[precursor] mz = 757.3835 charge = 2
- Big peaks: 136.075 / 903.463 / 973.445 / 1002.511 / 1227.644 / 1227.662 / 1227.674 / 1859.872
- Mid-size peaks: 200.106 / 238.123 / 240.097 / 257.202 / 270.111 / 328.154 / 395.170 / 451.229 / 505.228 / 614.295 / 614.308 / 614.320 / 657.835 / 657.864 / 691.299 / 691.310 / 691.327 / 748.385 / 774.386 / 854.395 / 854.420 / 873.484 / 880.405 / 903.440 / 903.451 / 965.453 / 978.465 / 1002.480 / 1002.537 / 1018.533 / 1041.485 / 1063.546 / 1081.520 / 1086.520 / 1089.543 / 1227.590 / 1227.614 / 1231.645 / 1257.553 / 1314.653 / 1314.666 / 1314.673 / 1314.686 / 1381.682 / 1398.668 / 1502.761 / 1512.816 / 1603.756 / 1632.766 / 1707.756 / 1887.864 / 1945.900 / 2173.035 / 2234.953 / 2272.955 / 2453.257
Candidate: AQSPGAVEEILDRE - probable
Mods: none
Organism: Homo sapiens
Neutral mass: 1512.752 Da
Stretches of unproven order: A1-Q2, P4-A6, E9-E14
Interpreted peaks: 200.106 -> b2; 270.111 -> b3-NH3; 614.320 -> y11 2+; 657.835 -> y12 2+; 748.385 -> prec-H2O 2+; 774.386 -> y6; 903.440 -> y7; 965.453 -> b10-NH3; 1002.511 -> y8; 1227.614 -> y11; 1314.653 -> y12

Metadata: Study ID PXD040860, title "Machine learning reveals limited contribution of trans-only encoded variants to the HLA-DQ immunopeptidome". In terms of species, the sample is from Homo sapiens. Sample conditions: run type: fraction series; strain: IHW09023; material: HLA-homozygous B lymphoblastoid cells; medium: RPMI with 15% fetal bovine serum and sodium pyruvate; extract: HLA-DQ-bound peptides (SPVL3 antibody affinity eluate); fraction: RP-HPLC fraction 22. Which protease was used? None; the peptides were measured undigested. The mass spectrometer was TripleTOF 5600.